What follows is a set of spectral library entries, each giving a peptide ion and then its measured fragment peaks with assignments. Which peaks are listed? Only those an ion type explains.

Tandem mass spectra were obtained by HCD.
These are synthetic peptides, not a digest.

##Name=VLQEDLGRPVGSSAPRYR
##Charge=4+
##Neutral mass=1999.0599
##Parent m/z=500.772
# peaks
[175.12,3%] y1|[185.16,32%] a2|[213.16,8%] b2|[230.11,2%] internal QE-CO|
[242.15,4%] internal LQ|[258.11,2%] internal QE|[287.66,1%] y4-NH3++|[296.17,1%] y4++|
[341.22,1%] b3|[363.86,1%] y10+++|[434.90,9%] y12+++|[447.23,3%] y8++|
[472.60,25%] y13+++|[496.77,1%] y9++|[510.94,18%] y14+++|[536.78,1%] y10-NH3++|
[545.29,16%] y10++|[553.96,40%] y15+++|[574.31,4%] y4-NH3|[596.64,100%] y16+++|
[614.83,1%] y11-NH3++|[634.34,41%] y17+++|[643.34,9%] y12-NH3++|[651.86,2%] y12++|
[699.88,3%] y13-NH3++|[708.40,3%] y13++|[708.90,3%] y13++ iso1|[757.39,5%] y14-NH3++|
[765.91,6%] y14++|[821.92,5%] y15-NH3++|[830.43,6%] y15++|[876.43,1%] y8-NH3|
[885.94,1%] y16-NH3++
$$$$
P(correct): 99%

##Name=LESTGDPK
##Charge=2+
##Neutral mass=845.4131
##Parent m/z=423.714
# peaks
[129.10,5%] y1-H2O|[215.14,49%] a2|[226.15,5%] y2-H2O|[243.13,60%] b2|
[244.17,76%] y2|[330.17,5%] b3|[361.13,13%] internal STGD|[414.71,11%] prec-H2O++|
[416.22,4%] y4|[517.26,6%] y5|[585.25,8%] b6-H2O|[603.26,19%] b6|
[604.29,100%] y6|[733.33,19%] y7
$$$$
P(correct): 99%

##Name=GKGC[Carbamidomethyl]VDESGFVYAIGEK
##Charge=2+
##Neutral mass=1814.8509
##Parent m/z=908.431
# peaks
[129.10,25%] y1-H2O|[130.09,6%] y1-NH3|[136.08,6%] Imm-Y|[147.11,12%] y1|
[186.12,24%] b2|[218.06,7%] internal GC[Carbamidomethyl]|[276.16,7%] y2|[333.18,64%] y3|
[403.18,12%] b4|[446.26,28%] y4|[502.24,14%] b5|[517.30,26%] y5|
[617.27,20%] b6|[680.36,27%] y6|[685.81,9%] b13++|[707.36,6%] y13++|
[746.32,20%] b7|[779.43,12%] y7|[815.87,8%] y15++|[833.34,8%] b8|
[835.38,7%] b16++|[879.91,14%] y16++|[899.44,100%] prec-H2O++|[926.51,9%] y8|
[983.52,28%] y9|[1037.45,10%] b10|[1070.55,31%] y10|[1136.51,19%] b11|
[1199.60,33%] y11|[1299.56,18%] b12|[1314.62,52%] y12|[1370.62,16%] b13|
[1413.69,26%] y13|[1483.70,31%] b14|[1540.72,7%] b15|[1573.70,6%] y14|
[1630.76,34%] y15|[1669.76,9%] b16
$$$$
P(correct): 99%

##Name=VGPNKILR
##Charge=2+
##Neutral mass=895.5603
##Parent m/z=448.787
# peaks
[129.10,2%] a2|[157.10,4%] b2|[175.12,5%] y1|[212.10,2%] internal PN|
[288.20,3%] y2|[322.22,1%] y5++|[340.20,2%] internal PNK|[362.23,4%] y6-NH3++|
[370.74,75%] y6++|[390.74,3%] y7-NH3++|[397.22,1%] internal GPNK|[399.25,100%] y7++|
[401.29,7%] y3|[439.78,3%] prec-H2O++|[440.28,15%] prec-NH3++|[529.38,5%] y4|
[609.37,1%] b6|[643.43,5%] y5|[722.46,2%] b7|[740.48,7%] y6|
[797.50,6%] y7
$$$$
P(correct): 99%

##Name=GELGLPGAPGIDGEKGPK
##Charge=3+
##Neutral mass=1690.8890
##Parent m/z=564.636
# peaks
[127.09,9%] internal PG-CO|[129.10,17%] y1-H2O|[141.10,3%] internal AP-CO|[143.12,12%] internal LG-CO|
[147.11,4%] y1|[155.08,94%] internal PG|[159.08,28%] a2|[169.10,3%] internal AP|
[171.11,12%] internal LG|[187.07,40%] b2|[215.14,3%] internal EL-CO|[225.12,3%] internal EL-H2O|
[226.12,76%] internal PGA|[226.16,3%] y2-H2O|[227.14,14%] y2-NH3|[243.13,4%] internal EL|
[244.17,9%] y2|[268.17,10%] internal GLP|[282.14,5%] b3-H2O|[283.14,7%] internal GAPG|
[284.20,3%] internal LGL|[300.16,11%] b3|[301.19,22%] y3|[302.10,3%] internal DGE|
[323.17,4%] internal PGAP|[329.18,9%] a4|[357.18,21%] b4|[380.19,8%] internal PGAPG|
[383.19,18%] internal PGID|[411.27,3%] y4-H2O|[429.28,22%] y4|[450.74,5%] y9++|
[490.26,8%] y10-H2O++|[493.28,4%] internal PGAPGI|[499.27,93%] y10++|[534.79,12%] y11++|
[558.32,3%] y5|[569.26,9%] internal PGIDGE|[597.33,2%] y6-H2O|[602.82,3%] y13-H2O++|
[611.82,39%] y13++|[615.35,35%] y6|[712.36,3%] y7-H2O|[730.37,35%] y7|
[843.46,10%] y8|[900.48,36%] y9|[979.51,9%] y10-H2O|[997.53,100%] y10|
[1068.57,5%] y11|[1125.59,18%] y12|[1222.65,4%] y13
$$$$
P(correct): 99%

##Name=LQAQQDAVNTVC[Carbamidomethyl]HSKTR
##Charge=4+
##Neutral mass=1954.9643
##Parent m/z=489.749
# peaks
[143.12,4%] internal AV-CO|[171.11,3%] internal AV|[200.10,3%] internal QA|[225.12,2%] b2-NH3|
[242.15,7%] b2|[244.09,2%] internal QD|[285.16,3%] internal AVN|[313.19,3%] b3|
[368.19,6%] y9+++|[394.69,4%] y6++|[401.21,5%] y10+++|[424.89,1%] y11+++|
[441.25,7%] b4|[443.19,2%] internal AQQD|[444.23,9%] y7++|[494.75,21%] y8++|
[542.77,11%] y9-H2O++|[543.27,21%] y9-NH3++|[551.77,100%] y9++|[569.31,3%] b5|
[572.28,5%] y15+++|[592.31,8%] y10-H2O++|[592.80,9%] y10-NH3++|[601.31,38%] y10++|
[628.32,4%] y11-NH3++|[636.83,14%] y11++|[667.31,2%] b6-NH3|[684.33,16%] b6|
[694.34,10%] y12++|[737.36,2%] b7-H2O|[738.34,6%] b7-NH3|[749.86,3%] y13-NH3++|
[755.37,23%] b7|[758.37,6%] y13++|[788.38,4%] y6
$$$$
P(correct): 99%